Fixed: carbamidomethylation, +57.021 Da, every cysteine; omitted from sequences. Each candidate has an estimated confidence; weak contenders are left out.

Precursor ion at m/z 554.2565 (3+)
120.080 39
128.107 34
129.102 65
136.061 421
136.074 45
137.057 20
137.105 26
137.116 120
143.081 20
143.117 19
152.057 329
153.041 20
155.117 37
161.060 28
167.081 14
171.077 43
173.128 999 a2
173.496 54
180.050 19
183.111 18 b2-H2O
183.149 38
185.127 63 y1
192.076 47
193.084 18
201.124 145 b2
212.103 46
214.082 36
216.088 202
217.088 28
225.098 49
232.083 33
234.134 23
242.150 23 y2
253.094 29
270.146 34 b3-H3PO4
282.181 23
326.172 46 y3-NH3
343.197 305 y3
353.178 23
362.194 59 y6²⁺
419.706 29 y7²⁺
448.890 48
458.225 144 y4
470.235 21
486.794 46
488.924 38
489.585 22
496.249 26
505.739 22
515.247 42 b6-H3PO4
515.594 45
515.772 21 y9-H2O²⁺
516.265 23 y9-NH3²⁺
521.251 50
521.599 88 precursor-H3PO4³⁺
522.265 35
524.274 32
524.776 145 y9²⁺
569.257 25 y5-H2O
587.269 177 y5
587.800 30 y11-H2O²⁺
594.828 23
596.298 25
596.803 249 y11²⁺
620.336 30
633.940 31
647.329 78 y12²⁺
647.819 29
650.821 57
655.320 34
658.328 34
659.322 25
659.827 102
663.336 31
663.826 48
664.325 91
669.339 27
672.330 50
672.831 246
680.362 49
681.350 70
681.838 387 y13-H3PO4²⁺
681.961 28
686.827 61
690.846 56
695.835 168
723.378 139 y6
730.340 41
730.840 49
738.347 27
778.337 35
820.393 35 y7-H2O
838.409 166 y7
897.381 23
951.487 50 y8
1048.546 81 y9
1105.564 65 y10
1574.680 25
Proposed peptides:
1) SIS(ph)TSGPLDK(+8)EDTGR(+10) (confidence 0.95)
Mods: phosphorylation on S3, a heavy SILAC label on K10 and a heavy SILAC label on R15; Formula: C51[13C]12H108N13[15N]6O30P; Monoisotopic mass: 1659.7472 Da; Precursor mass error: +0.3 ppm; Explained intensity: 49%; Backbone bonds with an ion: 13 of 14; Source protein: C-myc promoter-binding protein (DENND4A, Q7Z401); Position in protein: 1587-1601; Neutral mass: 1659.748 Da

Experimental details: The sample material stems from Homo sapiens. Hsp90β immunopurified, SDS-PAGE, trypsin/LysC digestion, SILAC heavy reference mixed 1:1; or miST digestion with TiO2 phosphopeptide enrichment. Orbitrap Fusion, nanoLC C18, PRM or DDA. The instrument used was Orbitrap Fusion.